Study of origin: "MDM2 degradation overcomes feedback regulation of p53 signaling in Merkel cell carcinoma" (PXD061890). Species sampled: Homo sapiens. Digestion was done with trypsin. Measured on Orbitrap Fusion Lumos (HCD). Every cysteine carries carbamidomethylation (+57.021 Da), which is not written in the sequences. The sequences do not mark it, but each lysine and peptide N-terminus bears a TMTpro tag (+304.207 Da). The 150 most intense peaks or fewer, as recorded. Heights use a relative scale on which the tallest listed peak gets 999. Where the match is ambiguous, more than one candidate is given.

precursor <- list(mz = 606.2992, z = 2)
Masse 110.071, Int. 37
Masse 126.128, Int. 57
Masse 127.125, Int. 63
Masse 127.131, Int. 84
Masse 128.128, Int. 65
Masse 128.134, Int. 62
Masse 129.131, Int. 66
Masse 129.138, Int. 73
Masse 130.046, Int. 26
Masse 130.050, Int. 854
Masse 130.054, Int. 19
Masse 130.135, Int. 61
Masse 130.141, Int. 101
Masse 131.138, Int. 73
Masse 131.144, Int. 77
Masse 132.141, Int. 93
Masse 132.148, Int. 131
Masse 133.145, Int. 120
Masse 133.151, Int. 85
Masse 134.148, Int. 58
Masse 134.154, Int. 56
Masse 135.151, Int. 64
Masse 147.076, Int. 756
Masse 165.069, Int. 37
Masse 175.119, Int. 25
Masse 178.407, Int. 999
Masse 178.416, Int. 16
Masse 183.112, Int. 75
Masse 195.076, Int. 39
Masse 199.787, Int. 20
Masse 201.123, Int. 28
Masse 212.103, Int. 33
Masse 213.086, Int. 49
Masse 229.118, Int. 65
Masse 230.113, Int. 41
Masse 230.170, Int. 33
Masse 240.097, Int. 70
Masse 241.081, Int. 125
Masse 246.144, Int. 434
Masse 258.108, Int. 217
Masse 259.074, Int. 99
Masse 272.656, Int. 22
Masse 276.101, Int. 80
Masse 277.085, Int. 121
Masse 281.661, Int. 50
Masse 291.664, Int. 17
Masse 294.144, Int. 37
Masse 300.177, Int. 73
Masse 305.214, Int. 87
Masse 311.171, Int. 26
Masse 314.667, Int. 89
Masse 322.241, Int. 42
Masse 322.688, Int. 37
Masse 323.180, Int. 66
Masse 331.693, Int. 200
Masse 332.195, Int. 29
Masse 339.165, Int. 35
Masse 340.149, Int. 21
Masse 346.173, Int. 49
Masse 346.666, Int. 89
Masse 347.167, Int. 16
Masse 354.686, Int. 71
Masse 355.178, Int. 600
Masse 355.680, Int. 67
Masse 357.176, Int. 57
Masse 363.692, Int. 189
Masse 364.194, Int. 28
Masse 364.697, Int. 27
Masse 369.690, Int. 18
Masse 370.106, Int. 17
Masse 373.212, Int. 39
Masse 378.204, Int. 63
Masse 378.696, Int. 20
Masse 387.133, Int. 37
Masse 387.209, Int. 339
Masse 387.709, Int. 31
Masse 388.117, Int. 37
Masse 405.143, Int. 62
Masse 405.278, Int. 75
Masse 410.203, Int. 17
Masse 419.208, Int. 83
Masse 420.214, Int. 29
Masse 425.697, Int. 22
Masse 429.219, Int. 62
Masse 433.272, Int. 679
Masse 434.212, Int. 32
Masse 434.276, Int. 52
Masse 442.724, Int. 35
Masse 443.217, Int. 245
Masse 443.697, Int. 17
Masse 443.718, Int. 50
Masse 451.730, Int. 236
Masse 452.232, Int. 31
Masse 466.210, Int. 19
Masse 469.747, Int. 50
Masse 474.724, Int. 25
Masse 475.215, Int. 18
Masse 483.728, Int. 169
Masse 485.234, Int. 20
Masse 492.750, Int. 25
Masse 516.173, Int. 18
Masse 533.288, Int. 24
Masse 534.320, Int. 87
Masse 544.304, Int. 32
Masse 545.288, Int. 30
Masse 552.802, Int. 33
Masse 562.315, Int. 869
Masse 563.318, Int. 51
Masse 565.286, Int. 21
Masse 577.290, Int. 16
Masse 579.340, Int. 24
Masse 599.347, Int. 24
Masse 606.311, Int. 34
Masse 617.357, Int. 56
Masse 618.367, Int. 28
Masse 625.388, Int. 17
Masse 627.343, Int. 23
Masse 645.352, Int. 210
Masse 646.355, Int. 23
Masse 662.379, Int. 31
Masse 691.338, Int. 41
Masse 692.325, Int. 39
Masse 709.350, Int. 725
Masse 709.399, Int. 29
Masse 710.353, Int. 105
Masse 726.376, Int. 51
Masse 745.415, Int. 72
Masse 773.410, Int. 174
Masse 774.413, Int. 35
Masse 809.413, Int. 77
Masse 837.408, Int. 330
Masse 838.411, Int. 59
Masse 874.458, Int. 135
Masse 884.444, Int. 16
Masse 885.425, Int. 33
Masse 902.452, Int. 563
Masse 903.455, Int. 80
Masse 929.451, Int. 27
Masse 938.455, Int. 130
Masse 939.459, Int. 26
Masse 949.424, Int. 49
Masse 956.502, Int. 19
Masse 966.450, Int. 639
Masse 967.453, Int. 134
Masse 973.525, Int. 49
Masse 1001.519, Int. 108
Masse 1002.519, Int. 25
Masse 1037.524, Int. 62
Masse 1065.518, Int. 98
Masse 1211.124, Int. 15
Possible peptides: {"QEM(ox)QEVQ": "firm, 99%"}
PTMs: oxidation on M3
Chemical formula: C43[13C]7H83N11[15N]2O19S
Error: +1.2 ppm
Backbone bonds with an ion: 6 of 6
Protein: Heterogeneous nuclear ribonucleoproteins A2/B1 (HNRNPA2B1, P22626)
Location: 191-197
Taxon: Homo sapiens
Neutral mass: 1210.584 Da
Cleavage: one end was not made by the enzyme
Annotation:
reporter ion: 126.128
reporter ion: 127.125
reporter ion: 127.131
reporter ion: 128.128
reporter ion: 128.134
reporter ion: 129.131
reporter ion: 129.138
reporter ion: 130.135
reporter ion: 130.141
reporter ion: 131.138
reporter ion: 131.144
reporter ion: 132.141
reporter ion: 132.148
reporter ion: 133.145
reporter ion: 133.151
reporter ion: 134.148
reporter ion: 134.154
reporter ion: 135.151
y1: 147.076
y2-NH3: 229.118
y2: 246.144
cleaved tag: 305.214
y3-H2O: 357.176
int. EM(ox)Q-H2O: 387.133
int. EM(ox)Q: 405.143
a1: 405.278
b1: 433.272
b1 M+1: 434.276
y4-H2O: 485.234
a2: 534.320
b2-H2O: 544.304
b2-NH3: 545.288
b2: 562.315
b2 M+1: 563.318
b3-CH4SO: 645.352
b3-CH4SO M+1: 646.355
b3-H2O: 691.338
b3-NH3: 692.325
b3: 709.350
b3 M+1: 710.353
b4-CH4SO: 773.410
b4-CH4SO M+1: 774.413
a4: 809.413
b4: 837.408
b4 M+1: 838.411
b5-CH4SO: 902.452
b5-CH4SO M+1: 903.455
a5: 938.455
a5 M+1: 939.459
b5-NH3: 949.424
b5: 966.450
b5 M+1: 967.453
b6-CH4SO: 1001.519
b6-CH4SO M+1: 1002.519
a6: 1037.524
b6: 1065.518